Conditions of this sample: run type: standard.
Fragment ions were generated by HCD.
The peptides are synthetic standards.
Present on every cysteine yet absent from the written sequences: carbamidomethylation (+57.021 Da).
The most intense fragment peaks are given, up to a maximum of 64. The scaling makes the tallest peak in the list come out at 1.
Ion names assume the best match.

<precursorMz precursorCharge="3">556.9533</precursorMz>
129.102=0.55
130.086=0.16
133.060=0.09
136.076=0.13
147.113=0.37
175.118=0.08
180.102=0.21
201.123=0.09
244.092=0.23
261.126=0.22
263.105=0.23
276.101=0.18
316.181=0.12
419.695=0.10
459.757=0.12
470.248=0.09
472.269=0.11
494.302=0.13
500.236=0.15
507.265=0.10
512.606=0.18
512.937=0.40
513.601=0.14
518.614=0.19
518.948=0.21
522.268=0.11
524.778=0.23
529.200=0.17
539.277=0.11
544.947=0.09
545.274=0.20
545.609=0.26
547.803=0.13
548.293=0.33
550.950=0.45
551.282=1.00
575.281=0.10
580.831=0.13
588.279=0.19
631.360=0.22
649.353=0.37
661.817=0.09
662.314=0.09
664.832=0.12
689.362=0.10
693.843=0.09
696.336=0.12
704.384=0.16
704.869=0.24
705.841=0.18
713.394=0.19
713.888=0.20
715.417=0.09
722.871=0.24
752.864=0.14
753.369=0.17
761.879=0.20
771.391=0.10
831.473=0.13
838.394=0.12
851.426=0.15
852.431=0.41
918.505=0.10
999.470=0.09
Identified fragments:
y1 +K: 147.113
y4 +FSL: 494.302
y5 +H: 631.360
y5 2+: 316.181
y7 +SI: 831.473
y8 +S: 918.505
y8 2+: 459.757
y10 2+ +NK: 580.831
y11 2+ +H: 649.353
y12 2+ +Q: 713.394
y13 3+ +Q: 518.614
b2 +DQ: 244.092
b7: 838.394
b7 2+: 419.695
b10 2+ +SIH: 588.279
b11 2+ +F: 661.817
b13 2+ +SL: 761.879
y1-H2O: 129.102
y1-NH3: 130.086
y12-H2O 2+: 704.384
y12-NH3 2+: 704.869
b12-H2O 2+: 696.336
b13-H2O 2+: 752.864
b13-NH3 2+: 753.369
prec-H2O 3+: 550.950
prec-NH3 3+: 551.282
internal-SI: 201.123
y13 3+ isotope: 518.948
b11 2+ isotope: 662.314
Proposed peptide: DQQHNKSSIHFSLK, probability 99%
Error: +0.1 ppm
Matched intensity: 52%
Order taken from the database: N5-K6, S8-I9, S12-L13